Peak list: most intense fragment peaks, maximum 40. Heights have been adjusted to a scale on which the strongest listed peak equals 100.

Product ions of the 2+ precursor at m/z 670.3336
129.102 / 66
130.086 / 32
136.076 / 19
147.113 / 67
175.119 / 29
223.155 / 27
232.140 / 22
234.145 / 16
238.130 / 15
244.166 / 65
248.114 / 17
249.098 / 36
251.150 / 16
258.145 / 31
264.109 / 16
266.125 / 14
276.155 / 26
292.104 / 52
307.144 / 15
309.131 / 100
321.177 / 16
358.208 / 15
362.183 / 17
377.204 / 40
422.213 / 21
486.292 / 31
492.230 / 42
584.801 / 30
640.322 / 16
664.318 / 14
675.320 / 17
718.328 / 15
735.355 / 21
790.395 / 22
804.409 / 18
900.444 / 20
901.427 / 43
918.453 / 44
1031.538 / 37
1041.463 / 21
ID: (+43.01)-QHIQNAIDTEK
ID confidence: 99%
Mods: carbamylation on the N-terminus; Monoisotopic mass: 1338.6528 Da; Cleavages seen: 10 of 10; Species: Homo sapiens; Neutral mass: 1338.653 Da; Residues whose order the peaks leave open: none
Identified fragments:
* 309.131 = b2
* 147.113 = y1
* 129.102 = y1-H2O
* 292.104 = b2-NH3
* 918.453 = y8
* 901.427 = y8-NH3
* 492.230 = y4
* 377.204 = y3
* 1031.538 = y9
* 130.086 = y1-NH3
* 258.145 = y2-H2O
* 584.801 = y10^2+
* 223.155 = int(HI-CO)
* 276.155 = y2
* 790.395 = y7
* 735.355 = b6
* 422.213 = b3
* 900.444 = y8-H2O
* 251.150 = int(HI)
* 718.328 = b6-NH3
* 664.318 = b5

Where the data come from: Source species: Homo sapiens. The sample: clinical group: histologically normal; time: adult; material: CD4+ T cells; extract: basic reversed-phase peptide fractionation; method: basic reversed-phase fractionation, LTQ Orbitrap Elite; fraction: 11. Fragmentation mode: HCD.